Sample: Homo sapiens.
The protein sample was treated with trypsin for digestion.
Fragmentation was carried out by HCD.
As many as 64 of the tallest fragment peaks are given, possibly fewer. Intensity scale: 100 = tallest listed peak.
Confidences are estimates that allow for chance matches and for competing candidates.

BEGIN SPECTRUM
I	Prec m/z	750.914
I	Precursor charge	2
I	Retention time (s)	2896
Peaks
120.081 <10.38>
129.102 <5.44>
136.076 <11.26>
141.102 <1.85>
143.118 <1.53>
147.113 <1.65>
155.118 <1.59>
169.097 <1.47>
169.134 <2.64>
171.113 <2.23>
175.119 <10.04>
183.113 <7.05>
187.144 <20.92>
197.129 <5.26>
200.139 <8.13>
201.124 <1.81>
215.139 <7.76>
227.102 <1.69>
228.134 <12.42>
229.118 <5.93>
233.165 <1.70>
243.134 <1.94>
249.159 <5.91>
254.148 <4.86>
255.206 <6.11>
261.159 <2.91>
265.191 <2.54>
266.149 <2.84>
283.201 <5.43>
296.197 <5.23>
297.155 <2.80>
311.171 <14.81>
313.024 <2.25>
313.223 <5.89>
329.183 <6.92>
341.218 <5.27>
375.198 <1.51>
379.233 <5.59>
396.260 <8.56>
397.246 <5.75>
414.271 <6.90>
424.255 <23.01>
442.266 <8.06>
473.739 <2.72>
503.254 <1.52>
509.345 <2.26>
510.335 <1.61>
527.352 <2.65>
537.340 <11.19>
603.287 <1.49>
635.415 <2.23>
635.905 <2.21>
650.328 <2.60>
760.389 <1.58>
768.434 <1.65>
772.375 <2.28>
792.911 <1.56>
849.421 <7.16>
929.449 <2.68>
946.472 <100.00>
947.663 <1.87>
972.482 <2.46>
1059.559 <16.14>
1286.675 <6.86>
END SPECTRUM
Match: TLGGLLPAQFQAER
Chance of being right: 99%
Chemical formula: C67H109N19O20; Bond coverage: 9 of 13; Measured neutral mass: 1499.813 Da; Stretches of unproven order: T1-L2, A8-Q9, A12-E13
What each peak is: 120.081 is imm. F, 141.102 is int. PA-CO, 143.118 is int. LG-CO, 169.097 is int. PA, 171.113 is int. LG, 175.119 is y1, 187.144 is a2, 197.129 is b2-H2O, 215.139 is b2, 228.134 is int. LGG, 254.148 is b3-H2O, 297.155 is int. PAQ, 311.171 is b4-H2O, 329.183 is b4, 341.218 is int. LGGL, 375.198 is y3, 414.271 is a5, 424.255 is b5-H2O, 442.266 is b5, 473.739 is y8++, 503.254 is y4, 537.340 is b6-H2O, 650.328 is y5, 849.421 is y7, 929.449 is y8-NH3, 946.472 is y8, 1059.559 is y9, 1286.675 is y12